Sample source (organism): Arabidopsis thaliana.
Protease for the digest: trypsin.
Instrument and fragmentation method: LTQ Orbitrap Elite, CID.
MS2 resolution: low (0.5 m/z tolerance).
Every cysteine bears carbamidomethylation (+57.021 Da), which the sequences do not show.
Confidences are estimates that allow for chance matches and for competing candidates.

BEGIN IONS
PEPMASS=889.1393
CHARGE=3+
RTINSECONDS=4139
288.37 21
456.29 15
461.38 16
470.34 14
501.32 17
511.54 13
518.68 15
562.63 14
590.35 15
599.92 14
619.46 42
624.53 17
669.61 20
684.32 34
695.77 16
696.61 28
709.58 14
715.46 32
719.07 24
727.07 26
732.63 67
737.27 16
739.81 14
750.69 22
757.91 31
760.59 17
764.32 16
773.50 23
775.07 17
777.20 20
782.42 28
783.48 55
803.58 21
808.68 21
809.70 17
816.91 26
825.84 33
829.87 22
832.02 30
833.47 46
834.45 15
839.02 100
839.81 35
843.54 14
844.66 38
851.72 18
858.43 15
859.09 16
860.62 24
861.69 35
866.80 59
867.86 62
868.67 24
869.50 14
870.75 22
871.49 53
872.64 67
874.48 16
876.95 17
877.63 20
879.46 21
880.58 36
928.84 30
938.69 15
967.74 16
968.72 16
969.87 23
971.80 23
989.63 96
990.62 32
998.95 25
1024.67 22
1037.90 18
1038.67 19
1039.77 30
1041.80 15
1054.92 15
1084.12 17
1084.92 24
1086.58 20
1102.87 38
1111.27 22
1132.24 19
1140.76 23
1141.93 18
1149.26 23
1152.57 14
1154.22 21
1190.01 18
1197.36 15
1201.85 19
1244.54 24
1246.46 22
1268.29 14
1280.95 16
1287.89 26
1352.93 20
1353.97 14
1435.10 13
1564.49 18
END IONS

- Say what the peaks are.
  y2+ (288.37) | y5+ (619.46) | y6+ (732.63) | y7+ (833.47) | y9+ (989.63) | y10+ (1102.87) | y11+ (1201.85) | y14++ (757.91) | y16++ (872.64) | b10+ (1152.57) | b14++ (782.42) | b15++ (839.02) | b18++ (967.74) | b21++ (1132.24) | b22++ (1190.01) | b23++ (1246.46) | y4-NH3+ (501.32) | y7+ M+1 (834.45) | y9+ M+1 (990.62)

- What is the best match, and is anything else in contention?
  - LVEFM(ox)TGKDDKIAVLVGTITDDLR (confidence 98%)

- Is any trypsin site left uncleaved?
  The chain stayed uncut after K8 and K11, which makes 2.

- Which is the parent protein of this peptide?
  Large ribosomal subunit protein eL18x (RPL18C, Q940B0), residues 67 to 90 (not unique: other genes encoding it, 2).

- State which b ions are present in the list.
  b10, b14, b15, b18, b21, b22 and b23.

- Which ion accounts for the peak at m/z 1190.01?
  The identity of the m/z 1190.01 peak is b22++: the first 22 residues (LVEFMTGKDDKIAVLVGTITDD), charge 2+.